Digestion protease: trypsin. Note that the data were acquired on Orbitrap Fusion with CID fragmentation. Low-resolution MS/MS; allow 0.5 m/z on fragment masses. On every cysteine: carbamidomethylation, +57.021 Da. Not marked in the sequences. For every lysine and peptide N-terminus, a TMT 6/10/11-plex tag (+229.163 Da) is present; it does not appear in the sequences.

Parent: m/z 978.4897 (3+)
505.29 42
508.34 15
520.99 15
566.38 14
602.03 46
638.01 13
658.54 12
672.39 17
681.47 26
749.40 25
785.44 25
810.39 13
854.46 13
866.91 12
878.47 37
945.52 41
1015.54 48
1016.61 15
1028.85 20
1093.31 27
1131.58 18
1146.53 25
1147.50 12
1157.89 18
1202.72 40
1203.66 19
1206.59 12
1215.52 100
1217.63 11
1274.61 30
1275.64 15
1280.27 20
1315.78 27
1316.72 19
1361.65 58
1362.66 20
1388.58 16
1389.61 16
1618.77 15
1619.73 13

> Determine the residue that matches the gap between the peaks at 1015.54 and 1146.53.
The peaks are 130.99 apart, matching methionine (M) with residue mass 131.04.

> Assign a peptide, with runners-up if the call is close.
NLNTLCWAIGSISGAMHEEDEK - confident

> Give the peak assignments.
mz,ion
1215.52,b_20^2
1361.65,y_10
1015.54,y_6
602.03,y_15^3 or b_8^2
505.29,y_2
945.52,b_6
1202.72,b_8
878.47,y_5
1274.61,y_9
1315.78,b_9
1093.31,b_18^2
681.47,y_10^2
785.44,b_5
1146.53,y_7
749.40,y_4
1362.66,y_10 iso1
1028.85,b_17^2
1203.66,b_8 iso1
1316.72,b_9 iso1
1131.58,b_7 or y_18^2
1157.89,b_19^2
672.39,b_4
1016.61,y_6 iso1
1275.64,y_9 iso1
508.34,y_6^2
1618.77,y_13
566.38,b_7^2
1619.73,y_13 iso1
638.01,y_9^2
658.54,b_9^2
1147.50,y_7 iso1
866.91,y_14^2
1217.63,y_8

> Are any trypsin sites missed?
No missed cleavages.

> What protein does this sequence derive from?
Exportin-1 (XPO1, O14980), residues 493 to 514.

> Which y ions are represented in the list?
y2, y4, y5, y6, y7, y8, y9, y10, y13 and y14.

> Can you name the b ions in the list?
b4, b5, b6, b7, b8, b9, b17, b18, b19 and b20.